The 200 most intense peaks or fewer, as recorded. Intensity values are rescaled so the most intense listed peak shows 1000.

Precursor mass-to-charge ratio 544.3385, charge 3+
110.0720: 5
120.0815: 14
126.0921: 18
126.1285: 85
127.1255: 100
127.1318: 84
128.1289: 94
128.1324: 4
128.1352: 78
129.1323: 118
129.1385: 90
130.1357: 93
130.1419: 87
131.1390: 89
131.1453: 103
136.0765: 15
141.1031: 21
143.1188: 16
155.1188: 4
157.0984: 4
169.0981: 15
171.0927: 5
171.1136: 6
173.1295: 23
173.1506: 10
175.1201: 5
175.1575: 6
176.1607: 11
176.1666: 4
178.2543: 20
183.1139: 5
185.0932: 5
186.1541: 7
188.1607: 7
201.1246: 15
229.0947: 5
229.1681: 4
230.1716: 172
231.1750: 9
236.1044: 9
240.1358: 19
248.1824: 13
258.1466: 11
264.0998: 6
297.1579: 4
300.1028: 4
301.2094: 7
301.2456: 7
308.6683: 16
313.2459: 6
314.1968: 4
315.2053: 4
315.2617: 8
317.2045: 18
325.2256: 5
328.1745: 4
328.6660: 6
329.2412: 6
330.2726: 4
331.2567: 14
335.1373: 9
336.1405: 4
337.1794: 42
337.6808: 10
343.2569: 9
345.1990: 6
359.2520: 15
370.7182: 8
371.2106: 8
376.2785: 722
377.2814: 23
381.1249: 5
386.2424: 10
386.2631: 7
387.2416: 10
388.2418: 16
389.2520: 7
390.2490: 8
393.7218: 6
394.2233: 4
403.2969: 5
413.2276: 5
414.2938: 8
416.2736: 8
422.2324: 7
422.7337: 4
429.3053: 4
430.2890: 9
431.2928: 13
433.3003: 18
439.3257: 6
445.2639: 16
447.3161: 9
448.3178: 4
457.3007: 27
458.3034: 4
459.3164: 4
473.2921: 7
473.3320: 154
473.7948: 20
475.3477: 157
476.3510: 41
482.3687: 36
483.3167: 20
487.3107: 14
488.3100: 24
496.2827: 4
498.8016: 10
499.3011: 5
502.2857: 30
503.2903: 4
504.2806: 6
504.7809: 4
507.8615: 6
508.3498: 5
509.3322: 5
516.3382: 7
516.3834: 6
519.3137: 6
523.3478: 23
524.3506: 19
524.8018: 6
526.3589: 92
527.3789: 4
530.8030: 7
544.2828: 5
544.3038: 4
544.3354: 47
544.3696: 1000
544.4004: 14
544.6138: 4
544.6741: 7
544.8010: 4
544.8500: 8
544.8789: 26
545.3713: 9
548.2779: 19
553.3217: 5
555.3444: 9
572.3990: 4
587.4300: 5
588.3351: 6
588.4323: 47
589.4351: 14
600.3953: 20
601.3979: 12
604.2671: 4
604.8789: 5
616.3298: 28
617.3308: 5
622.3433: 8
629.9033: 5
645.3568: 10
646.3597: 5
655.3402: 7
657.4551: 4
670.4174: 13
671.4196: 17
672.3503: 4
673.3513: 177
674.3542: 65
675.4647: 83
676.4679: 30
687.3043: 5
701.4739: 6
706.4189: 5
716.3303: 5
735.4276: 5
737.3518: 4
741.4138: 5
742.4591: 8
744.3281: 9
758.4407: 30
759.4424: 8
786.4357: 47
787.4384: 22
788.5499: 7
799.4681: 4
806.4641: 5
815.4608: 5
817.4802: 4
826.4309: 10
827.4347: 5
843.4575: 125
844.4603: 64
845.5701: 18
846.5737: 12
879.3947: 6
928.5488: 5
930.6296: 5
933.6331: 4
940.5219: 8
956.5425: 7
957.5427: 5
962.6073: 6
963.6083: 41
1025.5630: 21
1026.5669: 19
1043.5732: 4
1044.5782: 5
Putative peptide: (+229.16)-SAGGNGLGLSLVK(+229.16) (99%)
Mods: a TMT 6/10/11-plex tag on the N-terminus and a TMT 6/10/11-plex tag on K13; Formula: C66[13C]8H129N17[15N]2O21; Mass error: +7.2 ppm; Share of listed intensity explained: 58%; Cleavages seen: 12 of 12; From protein: histidine kinase (Dhaf_1741, B8FPX3); Organism: Desulfitobacterium hafniense; Observed mass: 1629.994 Da; Order taken from the database: none
Fragment annotation:
376.2785: y1
673.3513: b6
230.1716: intact tag
475.3477: y2
843.4575: b8
129.1323: reporter ion
131.1453: reporter ion
127.1255: reporter ion
128.1289: reporter ion
130.1357: reporter ion
129.1385: reporter ion
131.1390: reporter ion
130.1419: reporter ion
126.1285: reporter ion
127.1318: reporter ion
675.4647: y4
128.1352: reporter ion
674.3542: b6 isotope
844.4603: b8 isotope
588.4323: y3
786.4357: b7
544.3354: parent^3
476.3510: y2 isotope
676.4679: y4 isotope
502.2857: b4
758.4407: a7
616.3298: b5
377.2814: y1 isotope
173.1295: int LS-CO
787.4384: b7 isotope
1025.5630: b10-H2O
1026.5669: b10-H2O isotope
240.1358: int GLS-H2O
317.2045: b1
845.5701: y6
143.1188: int GL-CO
445.2639: b3
388.2418: b2
359.2520: y1-NH3
201.1246: int LS
589.4351: y3 isotope
846.5737: y6 isotope
258.1466: int GLS
826.4309: b8-NH3
645.3568: a6
231.1750: intact tag isotope
759.4424: a7 isotope
788.5499: y5
655.3402: b6-H2O
956.5425: b9
386.2631: y5-NH3^2
588.3351: a5
171.1136: int GL
957.5427: b9 isotope
1044.5782: b10 isotope
827.4347: b8-NH3 isotope
617.3308: b5 isotope
815.4608: a8
928.5488: a9
183.1139: int LS-H2O
229.0947: int GGN
646.3597: a6 isotope
657.4551: y4-H2O
1043.5732: b10
128.1324: reporter ion
503.2903: b4 isotope

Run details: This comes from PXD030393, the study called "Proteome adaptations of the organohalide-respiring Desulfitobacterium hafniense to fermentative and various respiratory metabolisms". Source organism: Desulfitobacterium hafniense DCB-2. Experimental condition: strain: DCB-2; material: cells; extract: OFF-Gel peptide fraction; fraction: 12. The proteins underwent trypsin digestion. The instrument in this experiment was Orbitrap Fusion Lumos; ions were fragmented by HCD.